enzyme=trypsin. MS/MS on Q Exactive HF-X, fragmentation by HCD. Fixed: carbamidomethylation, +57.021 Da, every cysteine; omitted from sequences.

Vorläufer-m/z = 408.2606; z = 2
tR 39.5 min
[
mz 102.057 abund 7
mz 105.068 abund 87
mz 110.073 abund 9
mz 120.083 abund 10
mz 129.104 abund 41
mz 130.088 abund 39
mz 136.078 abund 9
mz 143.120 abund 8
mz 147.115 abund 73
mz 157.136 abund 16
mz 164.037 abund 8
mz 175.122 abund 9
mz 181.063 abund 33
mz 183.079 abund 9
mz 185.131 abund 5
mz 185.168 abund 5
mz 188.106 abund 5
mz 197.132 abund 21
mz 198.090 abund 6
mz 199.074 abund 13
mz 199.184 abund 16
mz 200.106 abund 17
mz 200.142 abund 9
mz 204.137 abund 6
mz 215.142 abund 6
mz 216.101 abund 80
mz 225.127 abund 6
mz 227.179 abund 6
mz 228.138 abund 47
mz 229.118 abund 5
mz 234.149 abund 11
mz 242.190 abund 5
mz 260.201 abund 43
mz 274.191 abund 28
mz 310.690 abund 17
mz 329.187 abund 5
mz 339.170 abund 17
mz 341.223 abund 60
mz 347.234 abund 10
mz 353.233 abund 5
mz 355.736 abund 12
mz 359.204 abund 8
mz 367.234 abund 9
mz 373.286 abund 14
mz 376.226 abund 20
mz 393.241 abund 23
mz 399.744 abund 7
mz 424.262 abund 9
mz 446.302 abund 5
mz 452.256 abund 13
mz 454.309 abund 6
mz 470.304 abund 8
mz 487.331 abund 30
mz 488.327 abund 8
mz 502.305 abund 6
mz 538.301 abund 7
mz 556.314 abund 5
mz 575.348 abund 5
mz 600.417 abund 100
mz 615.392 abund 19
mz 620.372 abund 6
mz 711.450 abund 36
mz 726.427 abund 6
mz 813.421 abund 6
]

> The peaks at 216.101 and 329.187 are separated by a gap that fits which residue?
A gap of 113.086 fits leucine or isoleucine (L/I), residue mass 113.084.

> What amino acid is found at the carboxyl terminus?
Lysine, symbol K.

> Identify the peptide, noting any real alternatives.
- SQINLIK: 0.99

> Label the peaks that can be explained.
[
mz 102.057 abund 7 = n/a
mz 105.068 abund 87 = n/a
mz 110.073 abund 9 = n/a
mz 120.083 abund 10 = n/a
mz 129.104 abund 41 = y(1)-H2O
mz 130.088 abund 39 = y(1)-NH3
mz 136.078 abund 9 = n/a
mz 143.120 abund 8 = n/a
mz 147.115 abund 73 = y(1)
mz 157.136 abund 16 = n/a
mz 164.037 abund 8 = n/a
mz 175.122 abund 9 = n/a
mz 181.063 abund 33 = n/a
mz 183.079 abund 9 = n/a
mz 185.131 abund 5 = n/a
mz 185.168 abund 5 = n/a
mz 188.106 abund 5 = a(2)
mz 197.132 abund 21 = n/a
mz 198.090 abund 6 = b(2)-H2O
mz 199.074 abund 13 = b(2)-NH3
mz 199.184 abund 16 = n/a
mz 200.106 abund 17 = n/a
mz 200.142 abund 9 = n/a
mz 204.137 abund 6 = n/a
mz 215.142 abund 6 = n/a
mz 216.101 abund 80 = b(2)
mz 225.127 abund 6 = n/a
mz 227.179 abund 6 = n/a
mz 228.138 abund 47 = n/a
mz 229.118 abund 5 = n/a
mz 234.149 abund 11 = n/a
mz 242.190 abund 5 = y(2)-H2O
mz 260.201 abund 43 = y(2)
mz 274.191 abund 28 = n/a
mz 310.690 abund 17 = n/a
mz 329.187 abund 5 = b(3)
mz 339.170 abund 17 = n/a
mz 341.223 abund 60 = internal-INL
mz 347.234 abund 10 = n/a
mz 353.233 abund 5 = n/a
mz 355.736 abund 12 = n/a
mz 359.204 abund 8 = n/a
mz 367.234 abund 9 = n/a
mz 373.286 abund 14 = y(3)
mz 376.226 abund 20 = n/a
mz 393.241 abund 23 = n/a
mz 399.744 abund 7 = prec-NH3++
mz 424.262 abund 9 = n/a
mz 446.302 abund 5 = n/a
mz 452.256 abund 13 = n/a
mz 454.309 abund 6 = internal-INLI
mz 470.304 abund 8 = y(4)-NH3
mz 487.331 abund 30 = y(4)
mz 488.327 abund 8 = n/a
mz 502.305 abund 6 = n/a
mz 538.301 abund 7 = b(5)-H2O
mz 556.314 abund 5 = b(5)
mz 575.348 abund 5 = n/a
mz 600.417 abund 100 = y(5)
mz 615.392 abund 19 = n/a
mz 620.372 abund 6 = n/a
mz 711.450 abund 36 = y(6)-NH3
mz 726.427 abund 6 = n/a
mz 813.421 abund 6 = n/a
]

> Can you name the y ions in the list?
y1, y2, y3, y4 and y5.